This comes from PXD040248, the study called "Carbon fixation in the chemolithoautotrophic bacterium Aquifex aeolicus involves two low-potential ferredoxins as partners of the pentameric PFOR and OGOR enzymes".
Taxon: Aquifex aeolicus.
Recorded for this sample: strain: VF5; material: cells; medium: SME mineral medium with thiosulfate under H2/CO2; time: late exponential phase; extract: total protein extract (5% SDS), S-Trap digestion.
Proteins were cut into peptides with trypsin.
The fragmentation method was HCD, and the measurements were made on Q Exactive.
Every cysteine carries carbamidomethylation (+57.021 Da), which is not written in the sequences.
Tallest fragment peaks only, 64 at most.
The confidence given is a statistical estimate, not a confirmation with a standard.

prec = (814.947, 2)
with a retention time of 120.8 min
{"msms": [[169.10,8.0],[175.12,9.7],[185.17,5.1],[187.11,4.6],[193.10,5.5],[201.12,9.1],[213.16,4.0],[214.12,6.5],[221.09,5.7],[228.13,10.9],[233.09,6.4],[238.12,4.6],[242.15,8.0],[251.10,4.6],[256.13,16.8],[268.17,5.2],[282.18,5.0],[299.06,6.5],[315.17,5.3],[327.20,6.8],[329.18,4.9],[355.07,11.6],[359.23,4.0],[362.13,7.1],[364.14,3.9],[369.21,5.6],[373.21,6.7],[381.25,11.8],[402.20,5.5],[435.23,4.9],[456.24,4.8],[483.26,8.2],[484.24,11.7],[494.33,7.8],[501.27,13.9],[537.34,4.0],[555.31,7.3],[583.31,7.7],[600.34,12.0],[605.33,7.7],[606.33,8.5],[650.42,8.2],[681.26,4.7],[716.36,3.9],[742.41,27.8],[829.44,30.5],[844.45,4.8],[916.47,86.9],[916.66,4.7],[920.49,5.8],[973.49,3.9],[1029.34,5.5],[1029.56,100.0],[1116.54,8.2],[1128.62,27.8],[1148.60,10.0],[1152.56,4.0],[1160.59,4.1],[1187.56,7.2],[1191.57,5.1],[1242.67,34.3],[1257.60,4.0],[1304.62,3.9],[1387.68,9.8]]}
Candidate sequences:
1. VSSLNVLSSPEEVIR | very high, 99%
Modified residues: none; Molecular formula: C70H121N19O25; Matched intensity: 65%; Backbone bonds with an ion: 8 of 14; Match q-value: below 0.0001; Precursor neutral mass: 1627.879 Da
Annotated peaks: 169.10 (b2-H2O); 175.12 (y1); 185.17 (int. VL-CO); 187.11 (b2); 201.12 (int. SL); 213.16 (int. VL); 214.12 (int. NV); 228.13 (int. LN); 256.13 (b3-H2O); 315.17 (int. SLN); 327.20 (int. LNV); 369.21 (b4-H2O); 402.20 (int. SSLN); 483.26 (b5-H2O); 484.24 (b5-NH3); 501.27 (b5); 583.31 (b6-NH3); 600.34 (b6); 742.41 (y6); 829.44 (y7); 916.47 (y8); 1029.56 (y9); 1128.62 (y10); 1242.67 (y11)